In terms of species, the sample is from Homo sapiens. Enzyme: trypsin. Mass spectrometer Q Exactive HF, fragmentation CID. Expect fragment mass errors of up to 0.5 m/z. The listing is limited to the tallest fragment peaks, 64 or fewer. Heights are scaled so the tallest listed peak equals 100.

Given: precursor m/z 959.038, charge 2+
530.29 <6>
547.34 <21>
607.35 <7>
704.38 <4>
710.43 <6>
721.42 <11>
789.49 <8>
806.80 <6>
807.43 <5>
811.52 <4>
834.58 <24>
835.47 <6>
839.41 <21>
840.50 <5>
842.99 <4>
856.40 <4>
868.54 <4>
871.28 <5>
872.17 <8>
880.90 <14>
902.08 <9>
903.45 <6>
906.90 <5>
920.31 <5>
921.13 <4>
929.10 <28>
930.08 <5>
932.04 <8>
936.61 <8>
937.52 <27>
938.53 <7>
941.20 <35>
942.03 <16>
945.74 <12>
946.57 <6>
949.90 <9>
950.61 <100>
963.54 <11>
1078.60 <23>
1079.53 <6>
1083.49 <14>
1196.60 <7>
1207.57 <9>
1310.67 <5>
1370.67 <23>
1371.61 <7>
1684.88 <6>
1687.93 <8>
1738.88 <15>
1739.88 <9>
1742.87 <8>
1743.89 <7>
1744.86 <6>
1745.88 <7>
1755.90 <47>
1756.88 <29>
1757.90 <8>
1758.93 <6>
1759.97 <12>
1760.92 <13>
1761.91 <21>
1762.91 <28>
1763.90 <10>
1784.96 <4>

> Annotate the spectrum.
m/z 607.35: y2+ +K(tmtpro)R
m/z 721.42: y3+ +N
m/z 834.58: y4+ +I
m/z 963.54: y5+ +E
m/z 1078.60: y6+ +D
m/z 1207.57: y7+ +E
m/z 1370.67: y8+ +Y
m/z 902.08: y9++ +K(tmtpro)
m/z 547.34: b2+ +NK(tmtpro)
m/z 710.43: b3+ +Y
m/z 839.41: b4+ +E
m/z 1083.49: b6+ +DE
m/z 1196.60: b7+ +I
m/z 1310.67: b8+ +N
m/z 1742.87: b9+ +K(tmtpro)
m/z 704.38: y3-NH3+
m/z 1784.96: y9-H2O+
m/z 530.29: b2-NH3+
m/z 811.52: a4+
m/z 949.90: precursor-H2O++
m/z 835.47: y4+ M+1
m/z 840.50: b4+ M+1
m/z 1079.53: y6+ M+1
m/z 1371.61: y8+ M+1
m/z 1743.89: b9+ M+1

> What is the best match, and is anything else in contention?
#1 NK(tmtpro)YEDEINK(tmtpro)R (0.99)

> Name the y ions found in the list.
y2, y3, y4, y5, y6, y7, y8 and y9.

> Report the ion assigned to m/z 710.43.
At m/z 710.43 the ion is b3+, which denotes the first 3 residues (NKY), charge 1+.